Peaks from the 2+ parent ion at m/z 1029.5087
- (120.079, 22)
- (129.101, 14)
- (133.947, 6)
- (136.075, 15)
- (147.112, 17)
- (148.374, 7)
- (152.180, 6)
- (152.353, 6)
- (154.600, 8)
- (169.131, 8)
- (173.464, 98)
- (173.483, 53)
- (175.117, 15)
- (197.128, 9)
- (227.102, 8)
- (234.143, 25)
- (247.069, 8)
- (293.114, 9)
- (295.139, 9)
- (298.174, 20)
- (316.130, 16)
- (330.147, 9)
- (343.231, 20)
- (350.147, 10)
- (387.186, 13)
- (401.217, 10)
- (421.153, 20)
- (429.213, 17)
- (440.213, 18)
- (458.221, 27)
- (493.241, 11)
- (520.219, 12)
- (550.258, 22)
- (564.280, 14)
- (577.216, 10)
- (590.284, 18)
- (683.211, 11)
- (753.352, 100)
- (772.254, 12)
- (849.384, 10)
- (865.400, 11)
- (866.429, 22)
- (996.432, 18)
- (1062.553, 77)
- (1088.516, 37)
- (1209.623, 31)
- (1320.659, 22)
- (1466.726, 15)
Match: MPSLYEQFPVLPYC(+57.02)VSK
Reliability: secure, 99%
Mods: carbamidomethylation on C14
Calculated monoisotopic mass: 2057.0002 Da
Error: +1.3 ppm
Share of listed intensity explained: 52%
Backbone bonds with an ion: 10 of 16
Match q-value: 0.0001
Order not fixed by the main ion series: M1-S3, E6-Q7, P9-V10, P12-Y13, C14-V15
Labelled peaks: 120.079 -> imm(F); 129.101 -> y1-H2O; 136.075 -> imm(Y); 147.112 -> y1; 169.131 -> internal-PV-CO; 197.128 -> internal-PV; 234.143 -> y2; 298.174 -> internal-PSL; 316.130 -> b3; 401.217 -> a4; 421.153 -> internal-PYC(+57.02); 429.213 -> b4; 493.241 -> y4; 520.219 -> internal-PYC(+57.02)V; 753.352 -> y6; 849.384 -> b7; 866.429 -> y7; 996.432 -> b8; 1062.553 -> y9; 1209.623 -> y10; 1320.659 -> y11-NH3; 1466.726 -> y12

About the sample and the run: The origin of the sample is Labeo rohita. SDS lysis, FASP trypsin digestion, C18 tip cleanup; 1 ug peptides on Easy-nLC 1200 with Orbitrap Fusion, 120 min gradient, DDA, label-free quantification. Sample conditions: material: intestine tissue; treatment: vehicle (PBS injection); time: 48 hours post infection. The proteins had been digested by trypsin. How were the spectra acquired? On Orbitrap Fusion, using HCD.